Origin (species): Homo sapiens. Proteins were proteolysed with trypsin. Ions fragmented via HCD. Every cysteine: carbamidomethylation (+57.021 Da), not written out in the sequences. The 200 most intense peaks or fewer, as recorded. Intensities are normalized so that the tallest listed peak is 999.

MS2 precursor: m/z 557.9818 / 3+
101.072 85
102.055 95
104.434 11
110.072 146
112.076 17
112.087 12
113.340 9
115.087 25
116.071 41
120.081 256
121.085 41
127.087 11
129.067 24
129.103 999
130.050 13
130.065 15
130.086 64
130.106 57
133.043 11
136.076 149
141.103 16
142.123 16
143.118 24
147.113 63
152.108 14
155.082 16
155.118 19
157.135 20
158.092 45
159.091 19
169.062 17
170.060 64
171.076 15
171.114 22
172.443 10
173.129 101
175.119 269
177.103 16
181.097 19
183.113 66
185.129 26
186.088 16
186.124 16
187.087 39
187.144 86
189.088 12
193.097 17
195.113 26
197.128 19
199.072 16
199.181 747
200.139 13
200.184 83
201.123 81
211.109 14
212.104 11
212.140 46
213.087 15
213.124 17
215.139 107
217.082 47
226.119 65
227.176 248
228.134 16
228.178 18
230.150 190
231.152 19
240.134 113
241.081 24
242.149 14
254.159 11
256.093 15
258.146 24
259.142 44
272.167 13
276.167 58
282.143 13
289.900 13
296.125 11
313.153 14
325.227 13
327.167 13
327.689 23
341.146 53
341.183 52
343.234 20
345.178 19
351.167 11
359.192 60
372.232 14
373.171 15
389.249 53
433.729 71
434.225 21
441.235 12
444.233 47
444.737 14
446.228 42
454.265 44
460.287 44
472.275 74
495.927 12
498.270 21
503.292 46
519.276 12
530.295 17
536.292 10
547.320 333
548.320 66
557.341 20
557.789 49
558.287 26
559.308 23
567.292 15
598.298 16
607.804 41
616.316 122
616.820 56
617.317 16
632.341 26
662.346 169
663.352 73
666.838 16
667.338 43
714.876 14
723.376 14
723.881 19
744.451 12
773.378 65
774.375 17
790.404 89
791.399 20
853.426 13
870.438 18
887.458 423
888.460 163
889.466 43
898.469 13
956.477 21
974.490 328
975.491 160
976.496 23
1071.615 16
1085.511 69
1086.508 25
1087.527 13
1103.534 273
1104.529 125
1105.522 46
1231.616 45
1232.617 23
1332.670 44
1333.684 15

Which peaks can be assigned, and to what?
y1 = 175.119, y2 = 276.167, y3 = 389.249, y4 = 460.287, y5 = 547.320, y6 = 662.346, y7 = 790.404, y8 = 887.458, y8²⁺ = 444.233, y9 = 974.490, y10 = 1103.534, y11 = 1231.616, y11²⁺ = 616.316, y12 = 1332.670, y12²⁺ = 666.838, y13²⁺ = 723.376, b2 = 227.176, y1-NH3 = 158.092, y2-NH3 = 259.142, y3-H2O²⁺ = 186.124, y5-NH3 = 530.295, y7-NH3 = 773.378, y8-NH3 = 870.438, y9-H2O = 956.477, y10-H2O = 1085.511, y11-NH3²⁺ = 607.804, y13-NH3²⁺ = 714.876, a2 = 199.181, int AI-CO = 157.135, int AI = 185.129, int IT-CO = 187.144, int ES-CO = 189.088, int IT-H2O = 197.128, int ES-H2O = 199.072, int TK-H2O = 212.140, int IT = 215.139, int ES = 217.082, int PQ = 226.119, int TK = 230.150, int KE-H2O = 240.134, int KE = 258.146, int SPQ = 313.153, int KES-H2O = 327.167, int PQD = 341.146, int TKE-H2O = 341.183, int ITK = 343.234, int KES = 345.178, int TKE = 359.192, int ITKE = 472.275, immonium Q = 101.072, immonium E = 102.055, immonium R-NH3 = 112.087, a2+i = 200.184, b2+i = 228.178, int TK+i = 231.152, y8²⁺+i = 444.737, y5+i = 548.320, y11²⁺+i = 616.820, y11²⁺+2i = 617.317, y6+i = 663.352, y13²⁺+i = 723.881, y7-NH3+i = 774.375, y8+i = 888.460, y8+2i = 889.466, y9+i = 975.491, y9+2i = 976.496, y10-H2O+i = 1086.508, y10+i = 1104.529, y11+i = 1232.617, y12+i = 1333.684

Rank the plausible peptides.
ILITKESPQDSAITR
Match confidence: very high, 99%